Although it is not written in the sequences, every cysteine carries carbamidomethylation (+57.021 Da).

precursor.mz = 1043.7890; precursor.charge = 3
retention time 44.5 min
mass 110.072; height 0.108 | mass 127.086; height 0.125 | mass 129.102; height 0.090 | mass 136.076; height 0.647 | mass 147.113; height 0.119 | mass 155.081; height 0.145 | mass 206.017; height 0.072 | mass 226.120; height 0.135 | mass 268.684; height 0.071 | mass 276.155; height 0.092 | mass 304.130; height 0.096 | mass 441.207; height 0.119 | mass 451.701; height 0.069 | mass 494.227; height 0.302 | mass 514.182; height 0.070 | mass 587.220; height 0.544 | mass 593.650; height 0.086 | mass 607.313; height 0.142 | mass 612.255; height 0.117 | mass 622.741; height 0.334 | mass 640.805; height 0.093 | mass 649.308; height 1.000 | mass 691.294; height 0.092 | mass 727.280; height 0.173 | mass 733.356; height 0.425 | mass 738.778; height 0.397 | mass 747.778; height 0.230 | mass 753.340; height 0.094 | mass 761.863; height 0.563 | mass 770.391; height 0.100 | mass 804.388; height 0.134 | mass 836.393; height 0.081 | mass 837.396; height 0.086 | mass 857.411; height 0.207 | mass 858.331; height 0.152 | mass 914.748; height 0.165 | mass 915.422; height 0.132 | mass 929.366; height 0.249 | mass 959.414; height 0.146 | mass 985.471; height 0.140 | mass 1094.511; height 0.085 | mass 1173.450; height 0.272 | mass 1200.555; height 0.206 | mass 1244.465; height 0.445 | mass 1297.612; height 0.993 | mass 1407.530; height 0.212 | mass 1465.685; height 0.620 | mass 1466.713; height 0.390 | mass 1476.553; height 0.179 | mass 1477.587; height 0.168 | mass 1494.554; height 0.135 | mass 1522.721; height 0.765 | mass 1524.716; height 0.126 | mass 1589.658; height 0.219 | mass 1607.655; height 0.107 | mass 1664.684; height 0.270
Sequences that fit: no peptide assigned
Measured neutral mass: 3128.345 Da

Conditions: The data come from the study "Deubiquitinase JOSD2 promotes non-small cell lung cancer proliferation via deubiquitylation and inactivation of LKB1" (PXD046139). This sample is of Homo sapiens origin. The protein sample was treated with trypsin for digestion. Mass spectrometer: Q Exactive Plus. Fragmentation method: HCD.